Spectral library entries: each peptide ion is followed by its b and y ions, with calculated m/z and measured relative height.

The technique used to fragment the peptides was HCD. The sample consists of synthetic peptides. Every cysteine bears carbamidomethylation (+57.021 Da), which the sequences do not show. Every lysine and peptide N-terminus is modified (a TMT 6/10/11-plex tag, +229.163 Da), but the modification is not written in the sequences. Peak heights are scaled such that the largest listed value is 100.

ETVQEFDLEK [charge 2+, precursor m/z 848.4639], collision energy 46
359.213:100% b1
460.260:81% b2
376.276:34% y1
559.329:31% b3
687.387:24% b4
618.402:15% y3
505.318:12% y2
816.430:11% b5
1078.525:9% b7
733.429:3% y4
880.498:2% y5
963.498:2% b6

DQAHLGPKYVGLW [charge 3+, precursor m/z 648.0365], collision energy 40
544.293:100% b3
341.180:79% b4(2+)
473.256:33% b2
681.352:31% b4
426.232:18% b6(2+)
345.197:13% b1
205.097:12% y1
397.722:11% b5(2+)
1148.667:7% y8
734.919:6% b9(2+)
794.436:6% b5
812.964:6% b11(2+)
318.181:5% y2
735.427:5% y11(2+)
851.457:4% b6
1091.645:4% y7
784.453:3% b10(2+)
574.837:2% y8(2+)
474.759:1% b7(2+)
1261.751:1% y9

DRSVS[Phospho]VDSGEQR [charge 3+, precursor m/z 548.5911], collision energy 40
175.119:100% y1
303.178:95% y2
576.274:85% y5
691.301:51% y6
251.153:39% b2(2+)
294.669:35% b3(2+)
345.197:22% b1
489.242:20% y4
344.203:18% b4(2+)
790.369:13% y7
432.220:4% y3

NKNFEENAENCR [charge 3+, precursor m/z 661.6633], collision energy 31
546.316:100% b5(2+)
649.272:100% y5
767.899:87% b9(2+)
610.837:77% b6(2+)
667.859:71% b7(2+)
175.119:60% y1
449.193:45% y3
703.377:42% b8(2+)
481.795:40% b4(2+)
892.358:40% y7
824.920:37% b10(2+)
763.315:34% y6
408.261:33% b3(2+)
335.150:23% y2
351.239:18% b2(2+)
1021.400:18% y8
344.213:13% b1